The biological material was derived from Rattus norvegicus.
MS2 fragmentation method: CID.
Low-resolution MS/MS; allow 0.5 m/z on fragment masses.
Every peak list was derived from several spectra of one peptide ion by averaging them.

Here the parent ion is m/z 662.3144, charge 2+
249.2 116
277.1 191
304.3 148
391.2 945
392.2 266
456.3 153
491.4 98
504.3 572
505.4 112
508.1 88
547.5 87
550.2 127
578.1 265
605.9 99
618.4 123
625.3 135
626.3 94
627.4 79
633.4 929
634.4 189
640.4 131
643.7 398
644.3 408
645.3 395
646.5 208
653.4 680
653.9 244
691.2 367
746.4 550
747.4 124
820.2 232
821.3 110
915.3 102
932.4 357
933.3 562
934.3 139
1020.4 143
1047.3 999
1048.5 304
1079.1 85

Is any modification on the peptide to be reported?
Negative.

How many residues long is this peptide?
It contains 10 residues.

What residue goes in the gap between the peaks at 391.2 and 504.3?
Difference 113.1, in line with leucine or isoleucine (L/I) (residue mass 113.1).

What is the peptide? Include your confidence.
{"FEDWLEISER": "99%"}

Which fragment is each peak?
{"a2": 249.2, "b2": 277.1, "y2": 304.3, "y3": 391.2, "y4": 504.3, "y4 13C": 505.4, "a4": 550.2, "b4": 578.1, "y5": 633.4, "y5 13C": 634.4, "prec-H2O++": 653.4, "b5": 691.2, "y6": 746.4, "y6 13C": 747.4, "b6": 820.2, "b6 13C": 821.3, "b7-H2O or y7-NH3": 915.3, "y7": 932.4, "b7": 933.3, "b7 13C": 934.3, "b8": 1020.4, "y8": 1047.3, "y8 13C": 1048.5}

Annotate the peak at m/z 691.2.
The peak at m/z 691.2 comes from b5, that is, the first 5 residues (FEDWL), charge 1+.

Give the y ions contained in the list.
y2, y3, y4, y5, y6, y7 and y8.